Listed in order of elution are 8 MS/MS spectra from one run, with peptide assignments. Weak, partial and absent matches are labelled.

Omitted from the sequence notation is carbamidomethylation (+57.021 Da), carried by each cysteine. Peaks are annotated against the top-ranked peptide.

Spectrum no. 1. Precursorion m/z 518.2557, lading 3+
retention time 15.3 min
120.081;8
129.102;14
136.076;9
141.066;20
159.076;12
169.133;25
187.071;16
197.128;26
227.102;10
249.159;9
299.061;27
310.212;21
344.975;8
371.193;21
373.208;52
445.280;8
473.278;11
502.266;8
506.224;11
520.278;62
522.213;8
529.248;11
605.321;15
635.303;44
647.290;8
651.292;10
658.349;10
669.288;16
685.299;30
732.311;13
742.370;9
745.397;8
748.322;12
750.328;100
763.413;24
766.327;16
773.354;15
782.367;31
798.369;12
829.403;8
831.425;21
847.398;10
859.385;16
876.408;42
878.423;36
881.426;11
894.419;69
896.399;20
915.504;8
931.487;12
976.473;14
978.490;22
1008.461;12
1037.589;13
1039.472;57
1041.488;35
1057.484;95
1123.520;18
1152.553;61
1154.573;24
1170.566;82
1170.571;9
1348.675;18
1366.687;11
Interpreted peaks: no ion series assigned
Best match: unassigned

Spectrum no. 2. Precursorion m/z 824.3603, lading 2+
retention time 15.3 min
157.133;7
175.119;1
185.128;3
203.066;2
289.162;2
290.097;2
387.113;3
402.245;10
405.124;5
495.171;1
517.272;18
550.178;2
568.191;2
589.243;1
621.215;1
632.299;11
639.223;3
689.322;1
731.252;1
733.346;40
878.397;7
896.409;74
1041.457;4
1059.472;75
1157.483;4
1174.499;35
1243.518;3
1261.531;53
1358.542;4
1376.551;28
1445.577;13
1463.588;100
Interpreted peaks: 175.119 [y1]; 289.162 [y2]; 402.245 [y3]; 517.272 [y4]; 632.299 [y5]; 733.346 [y6]; 896.409 [y7]; 1059.472 [y8]; 1174.499 [y9]; 1261.531 [y10]; 1376.551 [y11]; 1463.588 [y12]; 185.128 [b2]; 589.243 [b6]; 878.397 [y7-H2O]; 1041.457 [y8-H2O]; 1157.483 [y9-NH3]; 1243.518 [y10-H2O]; 1358.542 [y11-H2O]; 1445.577 [y12-H2O]; 157.133 [a2]; 203.066 [internal SD]; 290.097 [internal SDS]; 405.124 [internal SDSD]; 495.171 [internal YTDD]
Best match: AISDSDYYTDDINR (99%)
Chemical formula: C69H102N18O29 | Bond coverage: 12 of 13 | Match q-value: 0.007 | Protein: Exostosin-2 (EXT2, Q93063) | Position in protein: 136-149 | Protein's organism: Homo sapiens

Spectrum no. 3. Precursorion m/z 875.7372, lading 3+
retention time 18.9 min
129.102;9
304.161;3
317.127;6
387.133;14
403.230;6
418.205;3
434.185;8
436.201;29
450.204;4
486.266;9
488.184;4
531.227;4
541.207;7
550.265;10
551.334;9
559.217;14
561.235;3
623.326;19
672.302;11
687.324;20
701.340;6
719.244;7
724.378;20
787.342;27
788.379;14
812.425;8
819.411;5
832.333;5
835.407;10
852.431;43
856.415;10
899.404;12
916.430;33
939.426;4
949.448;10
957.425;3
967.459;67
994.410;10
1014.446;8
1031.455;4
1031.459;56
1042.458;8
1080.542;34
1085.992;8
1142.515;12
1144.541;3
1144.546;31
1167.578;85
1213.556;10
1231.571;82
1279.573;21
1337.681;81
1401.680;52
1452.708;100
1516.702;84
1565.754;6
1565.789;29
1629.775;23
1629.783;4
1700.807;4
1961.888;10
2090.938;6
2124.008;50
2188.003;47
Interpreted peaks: 304.161 [y2]; 403.230 [y3]; 550.265 [y4]; 687.324 [y5]; 788.379 [y6]; 916.430 [y7]; 1031.459 [y8]; 1144.541 [y9]; 1231.571 [y10]; 1401.680 [y12]; 701.340 [y12++]; 1516.702 [y13]; 1629.783 [y14]; 1961.888 [y17]; 2090.938 [y18]; 2188.003 [y19]; 436.201 [b3]; 994.410 [b8]; 486.266 [y4-CH4SO]; 623.326 [y5-CH4SO]; 724.378 [y6-CH4SO]; 852.431 [y7-CH4SO]; 899.404 [y7-NH3]; 450.204 [y7-NH3++]; 967.459 [y8-CH4SO]; 1080.542 [y9-CH4SO]; 1167.578 [y10-CH4SO]; 1213.556 [y10-H2O]; 1337.681 [y12-CH4SO]; 1452.708 [y13-CH4SO]; 1565.789 [y14-CH4SO]; 2124.008 [y19-CH4SO]; 1085.992 [y19-NH3++]; 387.133 [internal CPE]; 488.184 [internal PECT]; 559.217 [internal PECTA]; 672.302 [internal PECTAI]
Best match: FKCPECTAIDGLSLDQTHM(ox)VER isolated at M+2 (98%)
Chemical formula: C109H175N31O38S3 | Bond coverage: 15 of 21 | Protein: Exostosin-2 (EXT2, Q93063) | Position in protein: 652-673 | Protein's organism: Homo sapiens

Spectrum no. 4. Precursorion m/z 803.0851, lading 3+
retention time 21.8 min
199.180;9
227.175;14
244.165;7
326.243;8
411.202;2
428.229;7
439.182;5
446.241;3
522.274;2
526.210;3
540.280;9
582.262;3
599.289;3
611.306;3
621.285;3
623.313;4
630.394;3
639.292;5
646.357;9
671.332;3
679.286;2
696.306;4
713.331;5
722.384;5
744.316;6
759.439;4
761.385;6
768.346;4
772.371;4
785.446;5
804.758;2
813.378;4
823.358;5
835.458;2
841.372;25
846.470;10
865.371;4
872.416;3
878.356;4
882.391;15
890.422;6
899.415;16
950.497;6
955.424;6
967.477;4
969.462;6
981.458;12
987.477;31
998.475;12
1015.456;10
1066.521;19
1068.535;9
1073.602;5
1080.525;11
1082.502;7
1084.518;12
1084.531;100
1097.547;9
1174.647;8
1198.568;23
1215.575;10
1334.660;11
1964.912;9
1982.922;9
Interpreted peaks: 244.165 [y2]; 446.241 [y3]; 646.357 [y5]; 761.385 [y6]; 890.422 [y7]; 987.477 [y8]; 1084.531 [y9]; 1198.568 [y10]; 1982.922 [y16]; 227.175 [b2]; 326.243 [b3]; 428.229 [y3-H2O]; 872.416 [y7-H2O]; 969.462 [y8-H2O]; 1066.521 [y9-H2O]; 1964.912 [y16-H2O]; 950.497 [b8-NH3]; 199.180 [a2]; 439.182 [internal PPED]; 526.210 [internal PPEDS]; 744.316 [internal PEDSLW(ox)]
Best match: LLVVWNNQNKNPPEDSLW(ox)PK (75%); or something unlisted (25%)

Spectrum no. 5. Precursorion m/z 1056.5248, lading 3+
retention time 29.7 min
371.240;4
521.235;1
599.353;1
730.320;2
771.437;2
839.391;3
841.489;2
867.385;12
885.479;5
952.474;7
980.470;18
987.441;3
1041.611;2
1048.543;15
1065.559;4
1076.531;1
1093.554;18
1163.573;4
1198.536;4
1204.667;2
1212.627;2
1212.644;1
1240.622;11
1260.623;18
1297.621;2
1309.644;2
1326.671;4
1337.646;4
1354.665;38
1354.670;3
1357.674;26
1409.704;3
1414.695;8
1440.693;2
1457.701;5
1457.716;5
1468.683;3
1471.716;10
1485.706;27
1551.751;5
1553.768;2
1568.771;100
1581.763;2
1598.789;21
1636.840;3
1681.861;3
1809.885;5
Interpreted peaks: 371.240 [y3]; 599.353 [y5]; 771.437 [y7]; 885.479 [y8]; 1048.543 [y9]; 1163.573 [y10]; 1260.623 [y11]; 1357.674 [y12]; 1414.695 [y13]; 1471.716 [y14]; 1568.771 [y15]; 1681.861 [y16]; 1326.671 [y24++]; 730.320 [b6]; 867.385 [b7]; 980.470 [b8]; 1093.554 [b9]; 1240.622 [b10]; 1354.665 [b11]; 1485.706 [b12]; 1598.789 [b13]; 1809.885 [b16]; 1551.751 [y15-NH3]; 1076.531 [b9-NH3]; 1337.646 [b11-NH3]; 1468.683 [b12-NH3]; 1581.763 [b13-NH3]; 839.391 [a7]; 952.474 [a8]; 1065.559 [a9]; 1212.627 [a10]; 1457.716 [a12]; 521.235 [internal PGGPPD]
Best match: WDRGTNHLLFNMLPGGPPDYNTALDVPR isolated at M+1 (99%)
Chemical formula: C142H212N40O41S | Bond coverage: 19 of 27 | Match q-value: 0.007 | Protein: Exostosin-2 (EXT2, Q93063) | Position in protein: 180-207 | Protein's organism: Homo sapiens

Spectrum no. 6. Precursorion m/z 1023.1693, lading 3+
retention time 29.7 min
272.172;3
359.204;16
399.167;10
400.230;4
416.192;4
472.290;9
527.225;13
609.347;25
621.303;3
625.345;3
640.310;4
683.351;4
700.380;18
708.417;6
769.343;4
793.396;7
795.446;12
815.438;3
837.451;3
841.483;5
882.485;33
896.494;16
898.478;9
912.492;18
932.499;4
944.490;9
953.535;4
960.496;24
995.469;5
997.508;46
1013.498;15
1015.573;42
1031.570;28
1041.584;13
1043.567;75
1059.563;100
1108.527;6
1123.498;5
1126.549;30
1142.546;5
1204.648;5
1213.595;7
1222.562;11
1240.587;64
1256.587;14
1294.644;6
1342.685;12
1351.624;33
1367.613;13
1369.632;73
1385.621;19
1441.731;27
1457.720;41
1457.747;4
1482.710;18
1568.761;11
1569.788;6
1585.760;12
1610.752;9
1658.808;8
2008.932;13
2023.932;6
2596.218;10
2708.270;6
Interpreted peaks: 272.172 [y2]; 359.204 [y3]; 472.290 [y4]; 609.347 [y5]; 708.417 [y6]; 795.446 [y7]; 882.485 [y8]; 997.508 [y9]; 1126.549 [y10]; 1240.587 [y11]; 1369.632 [y12]; 1482.710 [y13]; 2008.932 [y17]; 700.380 [b6]; 960.496 [b8]; 1059.563 [b9]; 1342.685 [b11]; 1457.720 [b12]; 1585.760 [b13]; 793.396 [b13++]; 2596.218 [b22]; 1108.527 [y10-H2O]; 1351.624 [y12-H2O]; 683.351 [b6-NH3]; 1568.761 [b13-NH3]; 932.499 [a8]; 1031.570 [a9]; 399.167 [internal PWD]; 527.225 [internal PWDQ]; 640.310 [internal PWDQL]
Best match: FPDALRP(ox)FVPWDQLENEDSSVHISPR (65%); or FPDALRPFVPW(ox)DQLENEDSSVHISPR (5%); or something unlisted (30%)
Positional isomers that this scan does not fully resolve.

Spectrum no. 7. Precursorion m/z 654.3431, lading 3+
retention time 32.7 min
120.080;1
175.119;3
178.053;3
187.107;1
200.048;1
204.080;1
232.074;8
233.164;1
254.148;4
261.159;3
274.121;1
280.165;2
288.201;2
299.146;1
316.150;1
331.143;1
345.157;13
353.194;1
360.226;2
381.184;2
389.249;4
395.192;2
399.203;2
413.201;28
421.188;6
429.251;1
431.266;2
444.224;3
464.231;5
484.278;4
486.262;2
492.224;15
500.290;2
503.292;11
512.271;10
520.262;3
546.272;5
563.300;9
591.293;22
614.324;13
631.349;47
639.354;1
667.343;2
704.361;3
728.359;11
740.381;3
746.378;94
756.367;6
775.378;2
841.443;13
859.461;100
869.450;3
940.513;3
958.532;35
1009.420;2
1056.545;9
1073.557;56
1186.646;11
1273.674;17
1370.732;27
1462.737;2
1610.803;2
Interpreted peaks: 175.119 [y1]; 288.201 [y2]; 389.249 [y3]; 503.292 [y4]; 631.349 [y5]; 746.378 [y6]; 859.461 [y7]; 958.532 [y8]; 1073.557 [y9]; 1186.646 [y10]; 1273.674 [y11]; 1370.732 [y12]; 232.074 [b2]; 345.157 [b3]; 492.224 [b4]; 591.293 [b5]; 775.378 [b7]; 486.262 [y4-NH3]; 614.324 [y5-NH3]; 728.359 [y6-H2O]; 841.443 [y7-H2O]; 940.513 [y8-H2O]; 204.080 [a2]; 464.231 [a4]; 563.300 [a5]; 233.164 [internal LF-CO]; 261.159 [internal LF]; 274.121 [internal CL]; 316.150 [internal SID]; 360.226 [internal LFV]; 413.201 [internal PSID]; 421.188 [internal CLF]; 512.271 [internal PSIDV]; 120.080 [imm F]
Best match: ACLFVPSIDVLN(deam)QNTLR (99%)
Chemical formula: C86H141N23O27S | Bond coverage: 15 of 16 | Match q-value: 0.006 | Protein: Exostosin-2 (EXT2, Q93063) | Position in protein: 150-166 | Protein's organism: Homo sapiens

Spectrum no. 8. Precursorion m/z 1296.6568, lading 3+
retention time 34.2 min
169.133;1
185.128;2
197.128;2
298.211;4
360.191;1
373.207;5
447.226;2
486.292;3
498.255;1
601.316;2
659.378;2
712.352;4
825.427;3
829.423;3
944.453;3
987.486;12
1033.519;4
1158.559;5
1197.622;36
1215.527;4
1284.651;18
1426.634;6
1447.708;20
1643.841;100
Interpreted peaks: 373.207 [y3]; 486.292 [y4]; 601.316 [y5]; 829.423 [y7]; 987.486 [y9]; 1197.622 [y11]; 1284.651 [y12]; 1447.708 [y13]; 1643.841 [y15]; 185.128 [b2]; 298.211 [b3]; 169.133 [internal PV-CO]; 197.128 [internal PV]; 360.191 [internal PVY]; 498.255 [internal PLSAE]
Best match: ALLAGGGFSTWTYRQGYDVSIPVYSPLSAEVDLPEK isolated at M+1 (90%)
Chemical formula: C179H268N42O55 | Bond coverage: 11 of 35 | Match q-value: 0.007 | Protein: Exostosin-2 (EXT2, Q93063) | Position in protein: 210-245 | Protein's organism: Homo sapiens

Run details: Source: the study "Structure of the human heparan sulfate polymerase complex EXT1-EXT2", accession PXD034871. The analysed material came from Homo sapiens. Recorded for this sample: strain: FreeStyle 293-F; material: purified recombinant protein complex (EXT1-EXT2); genotype: co-expression of N-terminally truncated EXT1 and EXT2 (His-tagged, secreted); extract: in-gel trypsin digest. The digest was prepared with trypsin. Instrument | Q Exactive.